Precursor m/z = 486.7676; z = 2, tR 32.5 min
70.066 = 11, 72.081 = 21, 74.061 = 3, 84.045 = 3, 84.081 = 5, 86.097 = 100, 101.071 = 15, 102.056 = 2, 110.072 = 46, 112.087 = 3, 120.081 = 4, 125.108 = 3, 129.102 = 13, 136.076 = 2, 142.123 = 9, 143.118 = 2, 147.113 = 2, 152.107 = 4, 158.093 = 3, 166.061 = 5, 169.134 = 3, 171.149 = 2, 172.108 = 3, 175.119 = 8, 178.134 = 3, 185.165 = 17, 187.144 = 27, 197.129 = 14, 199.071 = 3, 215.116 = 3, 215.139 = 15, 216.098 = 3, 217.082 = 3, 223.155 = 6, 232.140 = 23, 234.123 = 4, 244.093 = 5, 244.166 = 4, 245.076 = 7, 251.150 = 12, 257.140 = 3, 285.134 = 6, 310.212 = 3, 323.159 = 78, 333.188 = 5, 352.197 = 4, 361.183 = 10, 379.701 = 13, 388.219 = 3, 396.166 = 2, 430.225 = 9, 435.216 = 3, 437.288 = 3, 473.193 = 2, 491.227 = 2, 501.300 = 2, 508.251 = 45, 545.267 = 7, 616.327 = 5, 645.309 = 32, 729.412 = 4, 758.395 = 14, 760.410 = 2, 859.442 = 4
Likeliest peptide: LTLHFEGR
Est. probability: 99%
Lower-ranked matches: -
PTMs: none | Chemical formula: C44H69N13O12 | Theoretical neutral mass: 971.5189 Da | Error: +1.8 ppm | Backbone bonds with an ion: 7 of 7 | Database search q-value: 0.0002 | Protein's organism: Sus scrofa | Order not shown by the fragments: none
Fragment assignments: 74.061 (Imm-T), 84.045 (Imm-E-H2O), 86.097 (Imm-L/I), 102.056 (Imm-E), 110.072 (Imm-H), 112.087 (Imm-R-NH3), 120.081 (Imm-F), 158.093 (y1-NH3), 175.119 (y1), 187.144 (a2), 197.129 (b2-H2O), 215.116 (y2-NH3), 215.139 (b2), 223.155 (internal LH-CO), 232.140 (y2), 251.150 (internal LH), 257.140 (internal HF-CO), 285.134 (internal HF), 310.212 (b3-H2O), 323.159 (y5++), 352.197 (internal TLH), 361.183 (y3), 379.701 (y6++), 430.225 (y7++), 491.227 (y4-NH3), 508.251 (y4), 645.309 (y5), 758.395 (y6), 859.442 (y7)

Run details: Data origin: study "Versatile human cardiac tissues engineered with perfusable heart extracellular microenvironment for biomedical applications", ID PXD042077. The sample was prepared from Sus scrofa domesticus. Sample details: material: decellularized heart extracellular matrix hydrogel. Enzyme used for proteolysis: trypsin. These are HCD spectra acquired on Q Exactive HF.